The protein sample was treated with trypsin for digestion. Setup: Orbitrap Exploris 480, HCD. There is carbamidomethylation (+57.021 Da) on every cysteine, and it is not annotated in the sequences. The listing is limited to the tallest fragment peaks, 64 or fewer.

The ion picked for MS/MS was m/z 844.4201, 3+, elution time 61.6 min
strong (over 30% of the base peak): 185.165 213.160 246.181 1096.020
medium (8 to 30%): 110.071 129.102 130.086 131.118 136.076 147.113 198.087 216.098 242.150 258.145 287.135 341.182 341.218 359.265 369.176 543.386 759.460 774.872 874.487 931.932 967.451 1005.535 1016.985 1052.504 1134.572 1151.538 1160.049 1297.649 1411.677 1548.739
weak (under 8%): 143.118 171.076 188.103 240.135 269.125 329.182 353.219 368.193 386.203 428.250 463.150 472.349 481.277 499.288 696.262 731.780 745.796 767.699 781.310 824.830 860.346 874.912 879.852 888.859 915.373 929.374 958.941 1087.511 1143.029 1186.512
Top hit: VLQSAVANAEHNYEMDTDALIVK
Confidence: 99%
Elemental formula: C109H175N29O38S | Theoretical neutral mass: 2530.2374 Da | Measured neutral mass: 2530.238 Da
Marked peaks:
* 147.113 = y(1)
* 246.181 = y(2)
* 359.265 = y(3)
* 472.349 = y(4)
* 543.386 = y(5)
* 759.460 = y(7)
* 874.487 = y(8)
* 1005.535 = y(9)
* 1134.572 = y(10)
* 1411.677 = y(12)
* 1548.739 = y(13)
* 774.872 = y(13)²⁺
* 874.912 = y(15)²⁺
* 931.932 = y(16)²⁺
* 967.451 = y(17)²⁺
* 1016.985 = y(18)²⁺
* 1052.504 = y(19)²⁺
* 1096.020 = y(20)²⁺
* 1160.049 = y(21)²⁺
* 213.160 = b(2)
* 341.218 = b(3)
* 428.250 = b(4)
* 499.288 = b(5)
* 129.102 = y(1)-H2O
* 130.086 = y(1)-NH3
* 958.941 = y(17)-NH3²⁺
* 1087.511 = y(20)-NH3²⁺
* 1151.538 = y(21)-NH3²⁺
* 481.277 = b(5)-H2O
* 185.165 = a(2)
* 188.103 = QS-CO internal
* 198.087 = QS-H2O internal
* 216.098 = QS internal
* 240.135 = SAV-H2O internal
* 242.150 = LQ internal
* 258.145 = SAV internal
* 269.125 = QSA-H2O internal
* 287.135 = QSA internal
* 329.182 = LQS internal
* 386.203 = QSAV internal
* 463.150 = MDTD internal
* 110.071 = Imm-H
* 136.076 = Imm-Y